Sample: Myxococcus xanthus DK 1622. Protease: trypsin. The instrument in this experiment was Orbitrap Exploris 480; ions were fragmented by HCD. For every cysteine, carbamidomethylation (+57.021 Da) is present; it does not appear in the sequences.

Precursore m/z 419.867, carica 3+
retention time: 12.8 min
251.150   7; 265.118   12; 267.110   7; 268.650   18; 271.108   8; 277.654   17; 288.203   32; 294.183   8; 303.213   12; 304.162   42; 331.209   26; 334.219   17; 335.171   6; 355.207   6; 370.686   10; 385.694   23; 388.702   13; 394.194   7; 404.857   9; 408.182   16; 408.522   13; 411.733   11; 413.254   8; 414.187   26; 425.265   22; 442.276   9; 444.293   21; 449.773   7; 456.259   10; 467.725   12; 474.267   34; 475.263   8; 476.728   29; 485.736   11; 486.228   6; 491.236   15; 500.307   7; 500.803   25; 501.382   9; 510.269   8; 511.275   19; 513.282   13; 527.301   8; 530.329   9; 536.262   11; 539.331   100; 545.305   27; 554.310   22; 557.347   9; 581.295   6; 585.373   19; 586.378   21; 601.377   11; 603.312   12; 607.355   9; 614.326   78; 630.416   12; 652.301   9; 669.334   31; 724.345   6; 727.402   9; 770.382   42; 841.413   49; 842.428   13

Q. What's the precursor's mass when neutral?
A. It comes to 1256.579 Da, via (m/z − 1.00728) × 3.

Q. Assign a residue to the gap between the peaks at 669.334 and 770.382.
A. Gap 101.048: threonine (T), residue mass 101.048.

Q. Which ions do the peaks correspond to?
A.
841.413: y7
770.382: y6
288.203: y2
669.334: y5
476.728: y8-H2O^2
414.187: p-NH3^3
385.694: y6^2
554.310: y4
425.265: y3
268.650: y4-H2O^2
277.654: y4^2
536.262: y9^2
485.736: y8^2
652.301: y5-NH3
335.171: y5^2

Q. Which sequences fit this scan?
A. WTEATDEHIR
Probability correct: 99%

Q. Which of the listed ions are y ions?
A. y2, y3, y4, y5, y6, y7, y8 and y9.

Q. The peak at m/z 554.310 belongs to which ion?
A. mz=554.310; ion=y4; description=the last 4 residues (EHIR), charge 1+

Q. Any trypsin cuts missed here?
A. Missed sites: 0.

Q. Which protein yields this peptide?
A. DNA topoisomerase (ATP-hydrolyzing) (MXAN_2483, Q1D9H0), residues 266 to 275.